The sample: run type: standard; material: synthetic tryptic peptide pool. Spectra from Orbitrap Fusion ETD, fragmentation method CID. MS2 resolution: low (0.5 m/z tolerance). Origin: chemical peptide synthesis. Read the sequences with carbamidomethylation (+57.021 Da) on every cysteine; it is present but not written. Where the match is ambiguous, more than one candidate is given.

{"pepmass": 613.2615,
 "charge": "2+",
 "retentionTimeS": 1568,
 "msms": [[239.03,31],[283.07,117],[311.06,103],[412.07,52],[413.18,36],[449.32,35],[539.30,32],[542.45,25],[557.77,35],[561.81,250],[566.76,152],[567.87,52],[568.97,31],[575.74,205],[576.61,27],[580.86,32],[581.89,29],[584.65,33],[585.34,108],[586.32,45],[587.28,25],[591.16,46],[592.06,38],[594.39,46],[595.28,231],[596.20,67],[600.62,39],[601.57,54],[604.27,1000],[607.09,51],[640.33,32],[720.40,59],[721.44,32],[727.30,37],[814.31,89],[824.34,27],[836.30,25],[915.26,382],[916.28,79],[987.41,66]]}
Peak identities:
ion	m/z
y2 +YG	239.03
y4 +HY	539.30
y5 +T	640.33
y6 +S	727.30
y7 +S	814.31
y8 +T	915.26
b2 +FY	311.06
b3 +T	412.07
b7	824.34
b8 +Y	987.41
b9^2+ +Y	575.74
b9-H2O^2+	566.76
a2	283.07
p-H2O^2+	604.27
y8 13C	916.28
Likeliest peptide: FYTSSTHYYG
Match confidence: confident, 99%
Alternative assignments: none
Modifications: none | Monoisotopic mass: 1224.5088 Da | Intensity explained: 62% | Cleavages seen: 8 of 9 | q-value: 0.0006